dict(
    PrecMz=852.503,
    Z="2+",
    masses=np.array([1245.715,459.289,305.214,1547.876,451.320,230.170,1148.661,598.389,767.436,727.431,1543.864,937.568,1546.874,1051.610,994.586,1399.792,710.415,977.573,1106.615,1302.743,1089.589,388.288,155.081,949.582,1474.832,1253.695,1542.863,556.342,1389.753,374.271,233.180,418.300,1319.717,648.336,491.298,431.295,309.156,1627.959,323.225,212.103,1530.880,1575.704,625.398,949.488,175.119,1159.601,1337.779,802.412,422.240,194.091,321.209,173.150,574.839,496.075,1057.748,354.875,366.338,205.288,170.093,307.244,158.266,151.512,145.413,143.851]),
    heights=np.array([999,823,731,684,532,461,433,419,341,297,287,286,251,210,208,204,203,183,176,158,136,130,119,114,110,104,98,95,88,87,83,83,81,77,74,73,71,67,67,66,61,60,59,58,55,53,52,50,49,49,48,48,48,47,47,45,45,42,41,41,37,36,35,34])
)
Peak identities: 451.320 = y1, 598.389 = y2, 727.431 = y3, 937.568 = y5, 994.586 = y6, 1051.610 = y7, 1148.661 = y8, 574.839 = y8++, 1245.715 = y9, 1302.743 = y10, 459.289 = b2, 556.342 = b3, 710.415 = b5, 767.436 = b6, 977.573 = b8, 1106.615 = b9, 1253.695 = b10, 374.271 = a1, 431.295 = a2, 949.582 = a8, 155.081 = int. GP, 212.103 = int. PGG, 309.156 = int. GPPG, 422.240 = int. PGGPI, 305.214 = whole tag
Peptide: (tmtpro)-PGPPGGPIEFK(tmtpro) [0.99]
Modified residues: a TMTpro tag on the N-terminus and a TMTpro tag on K11 | Molecular formula: C68[13C]14H128N14[15N]4O20 | Calculated mass: 1702.9903 Da | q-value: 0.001 | Precursor neutral mass: 1702.991 Da

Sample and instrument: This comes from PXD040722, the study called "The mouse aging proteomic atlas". The sample is from Mus musculus. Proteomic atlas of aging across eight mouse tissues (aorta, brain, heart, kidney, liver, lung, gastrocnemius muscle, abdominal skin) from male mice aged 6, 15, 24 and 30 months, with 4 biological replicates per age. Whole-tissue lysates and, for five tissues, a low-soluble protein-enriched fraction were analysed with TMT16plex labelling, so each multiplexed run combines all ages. Experimental condition: strain: C57BL/6J; genotype: wild type; mixed in run: ages 6, 15, 24 and 30 months. The proteins were cleaved with trypsin. The mass spectrometer used for acquisition was Orbitrap Fusion Lumos.